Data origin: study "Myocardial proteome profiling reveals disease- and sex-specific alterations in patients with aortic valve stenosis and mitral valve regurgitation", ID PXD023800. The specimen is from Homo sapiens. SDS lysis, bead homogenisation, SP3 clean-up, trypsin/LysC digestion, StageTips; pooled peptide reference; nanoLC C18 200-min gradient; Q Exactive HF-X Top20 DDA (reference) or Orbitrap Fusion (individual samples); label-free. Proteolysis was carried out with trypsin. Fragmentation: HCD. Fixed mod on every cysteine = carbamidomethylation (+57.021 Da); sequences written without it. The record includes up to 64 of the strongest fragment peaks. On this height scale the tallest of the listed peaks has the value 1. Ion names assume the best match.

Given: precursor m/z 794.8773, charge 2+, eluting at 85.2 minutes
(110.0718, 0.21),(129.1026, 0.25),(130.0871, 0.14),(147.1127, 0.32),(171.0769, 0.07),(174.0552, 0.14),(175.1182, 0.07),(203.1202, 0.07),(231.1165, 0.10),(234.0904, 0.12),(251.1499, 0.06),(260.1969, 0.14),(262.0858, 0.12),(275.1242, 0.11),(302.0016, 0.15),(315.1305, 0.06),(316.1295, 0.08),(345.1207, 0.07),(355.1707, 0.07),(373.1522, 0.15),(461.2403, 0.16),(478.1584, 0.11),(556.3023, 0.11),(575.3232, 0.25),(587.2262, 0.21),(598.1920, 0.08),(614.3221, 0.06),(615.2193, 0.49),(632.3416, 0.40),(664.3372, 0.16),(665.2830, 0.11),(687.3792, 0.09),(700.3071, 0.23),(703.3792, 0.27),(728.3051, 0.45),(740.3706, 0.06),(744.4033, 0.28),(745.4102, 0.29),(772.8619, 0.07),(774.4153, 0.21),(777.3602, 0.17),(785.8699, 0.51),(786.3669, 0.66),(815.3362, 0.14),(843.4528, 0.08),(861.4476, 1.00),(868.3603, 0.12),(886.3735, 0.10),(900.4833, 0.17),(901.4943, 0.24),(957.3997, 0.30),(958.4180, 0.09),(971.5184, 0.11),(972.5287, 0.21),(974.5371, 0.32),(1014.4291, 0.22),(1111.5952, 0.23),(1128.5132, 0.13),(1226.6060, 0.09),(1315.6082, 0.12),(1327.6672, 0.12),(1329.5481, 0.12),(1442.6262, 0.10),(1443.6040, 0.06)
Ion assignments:
ion	m/z
y1	147.1127
y2	260.1969
y4	575.3232
y5	632.3416
y6	703.3792
y7	774.4153
y8	861.4476
y9	974.5371
y10	1111.5952
y10 2+	556.3023
y11	1226.6060
y12	1327.6672
y12 2+	664.3372
b2	262.0858
b4	478.1584
b5	615.2193
b6	728.3051
b7	815.3362
b8	886.3735
b9	957.3997
b10	1014.4291
b12	1329.5481
b12 2+	665.2830
b13	1442.6262
y1-H2O	129.1026
y1-NH3	130.0871
y3-NH3	461.2403
b3-H2O	345.1207
b8-H2O	868.3603
a2	234.0904
a5	587.2262
a6	700.3071
precursor-H2O 2+	785.8699
precursor-NH3 2+	786.3669
int HI	251.1499
int PW(+31.99)	316.1295
int GPW(+31.99)	373.1522
immonium H	110.0718
Top candidate: CTTDHISAAGPW(+31.99)LK (confidence 90%)
Modified residues: dioxidation on W12
Elemental formula: C68H105N19O23S
Calculated monoisotopic mass: 1587.7351 Da
Precursor mass error: +3.1 ppm
Cleavages seen: 11 of 13
Protein match: Aconitate hydratase, mitochondrial (ACO2, Q99798)
Measured neutral mass: 1587.740 Da
Stretches of unproven order: C1-T2, P11-W12